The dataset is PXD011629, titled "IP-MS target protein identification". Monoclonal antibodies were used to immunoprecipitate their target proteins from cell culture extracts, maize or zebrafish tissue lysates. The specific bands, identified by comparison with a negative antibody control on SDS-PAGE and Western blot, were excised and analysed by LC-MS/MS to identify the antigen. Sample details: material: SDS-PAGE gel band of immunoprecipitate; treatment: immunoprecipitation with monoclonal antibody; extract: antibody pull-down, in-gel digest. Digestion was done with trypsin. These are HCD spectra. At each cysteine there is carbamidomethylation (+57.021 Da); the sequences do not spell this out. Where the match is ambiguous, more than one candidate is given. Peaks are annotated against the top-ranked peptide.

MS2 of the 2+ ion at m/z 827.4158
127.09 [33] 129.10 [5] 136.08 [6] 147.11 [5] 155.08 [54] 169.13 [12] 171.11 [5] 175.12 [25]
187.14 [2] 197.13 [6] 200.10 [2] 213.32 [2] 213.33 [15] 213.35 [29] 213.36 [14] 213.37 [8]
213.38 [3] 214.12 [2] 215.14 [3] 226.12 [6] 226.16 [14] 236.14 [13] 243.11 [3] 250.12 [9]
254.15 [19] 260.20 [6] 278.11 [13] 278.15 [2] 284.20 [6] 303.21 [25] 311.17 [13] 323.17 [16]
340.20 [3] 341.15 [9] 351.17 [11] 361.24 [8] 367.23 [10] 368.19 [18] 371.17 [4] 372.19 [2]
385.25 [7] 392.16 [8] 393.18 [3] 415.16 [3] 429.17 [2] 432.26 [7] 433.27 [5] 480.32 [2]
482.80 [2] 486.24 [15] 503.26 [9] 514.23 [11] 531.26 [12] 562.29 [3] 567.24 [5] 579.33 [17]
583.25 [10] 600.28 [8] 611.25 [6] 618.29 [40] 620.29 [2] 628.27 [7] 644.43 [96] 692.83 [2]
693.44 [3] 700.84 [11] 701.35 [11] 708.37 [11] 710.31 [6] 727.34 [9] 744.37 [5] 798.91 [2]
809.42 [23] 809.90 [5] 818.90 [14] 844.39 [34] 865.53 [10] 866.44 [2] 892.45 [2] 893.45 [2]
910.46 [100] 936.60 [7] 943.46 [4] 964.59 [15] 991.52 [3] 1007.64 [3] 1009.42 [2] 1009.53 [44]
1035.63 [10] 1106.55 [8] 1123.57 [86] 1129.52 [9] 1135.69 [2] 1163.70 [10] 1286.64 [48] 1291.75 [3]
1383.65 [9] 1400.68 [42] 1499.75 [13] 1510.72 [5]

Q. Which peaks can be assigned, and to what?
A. y1+ +R 175.12, y2+ +K 303.21, y3+ +E 432.26, y4+ +F 579.33, y5+ +E 708.37, y6+ +T 809.42, y7+ +T 910.46, y8+ +V 1009.53, y9+ +N 1123.57, y9++ 562.29, y10+ +Y 1286.64, y11+ +N 1400.68, y11++ 700.84, y12+ +V 1499.75, y13++ +P 798.91, b2+ +GP 155.08, b3+ +V 254.15, b4+ +N 368.19, b5+ +Y 531.26, b7+ +NV 744.37, y7-H2O+ 892.45, y7-NH3+ 893.45, y8-H2O+ 991.52, y9-NH3+ 1106.55, y11-NH3+ 1383.65, b3-H2O+ 236.14, b4-NH3+ 351.17, b5-NH3+ 514.23, b6-NH3+ 628.27, b7-NH3+ 727.34, a2+ 127.09, a3+ 226.16, a4+ 340.20, a5+ 503.26, p-NH3++ 818.90, int PV-CO 169.13, int PV 197.13, int VN 214.12, int NY-CO 250.12, int NY 278.11, int PVN 311.17, int NYN 392.16, imm Y 136.08, y11++ iso1 701.35

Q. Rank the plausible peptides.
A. GPVNYNVTTEFEKR
Confidence in the match: very strong, 99%

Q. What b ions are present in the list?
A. b2, b3, b4, b5 and b7.

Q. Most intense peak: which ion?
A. You are looking at y7+ at m/z 910.46, which corresponds to the last 7 residues (TTEFEKR), charge 1+.